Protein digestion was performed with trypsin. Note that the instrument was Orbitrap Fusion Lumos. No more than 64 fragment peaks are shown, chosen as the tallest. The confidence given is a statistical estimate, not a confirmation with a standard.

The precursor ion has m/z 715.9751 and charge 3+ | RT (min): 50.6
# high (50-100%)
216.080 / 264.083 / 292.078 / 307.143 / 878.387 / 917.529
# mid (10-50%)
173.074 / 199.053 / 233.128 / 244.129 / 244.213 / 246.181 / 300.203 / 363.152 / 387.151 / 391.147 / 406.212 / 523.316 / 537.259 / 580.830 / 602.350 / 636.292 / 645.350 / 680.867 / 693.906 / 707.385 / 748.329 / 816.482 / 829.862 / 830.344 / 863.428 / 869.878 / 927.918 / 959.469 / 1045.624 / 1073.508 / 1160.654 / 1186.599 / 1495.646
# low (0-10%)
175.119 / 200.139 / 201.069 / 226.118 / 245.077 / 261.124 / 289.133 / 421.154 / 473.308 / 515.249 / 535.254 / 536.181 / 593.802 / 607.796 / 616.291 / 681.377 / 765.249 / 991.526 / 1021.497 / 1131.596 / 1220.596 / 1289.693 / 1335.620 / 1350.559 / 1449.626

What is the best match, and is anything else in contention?
C(+57.02)MVPYC(+57.02)DNDKNLTEVC(+57.02)K - 0.99

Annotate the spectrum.
- 307.143: y2
- 406.212: y3
- 535.254: y4
- 863.428: y7
- 991.526: y8
- 1220.596: y10
- 1335.620: y11
- 1495.646: y12
- 748.329: y12^2+
- 829.862: y13^2+
- 878.387: y14^2+
- 927.918: y15^2+
- 292.078: b2
- 391.147: b3
- 289.133: y2-H2O
- 869.878: y14-NH3^2+
- 264.083: a2
- 363.152: a3
- 233.128: int. PY-CO
- 244.129: int. DK
- 261.124: int. PY
- 421.154: int. PYC(+57.02)
- 536.181: int. PYC(+57.02)D
- 765.249: int. PYC(+57.02)DND

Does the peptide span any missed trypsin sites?
1 altogether: after K10.

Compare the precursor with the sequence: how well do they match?
Using the theoretical m/z of 715.9739, one obtains an error of +1.7 ppm.

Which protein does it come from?
Galactose/N-acetyl-D-galactosamine lectin heavy subunit 1 (hgl1, P32022), residues 477 to 493 (other genes whose proteins hold it: 2).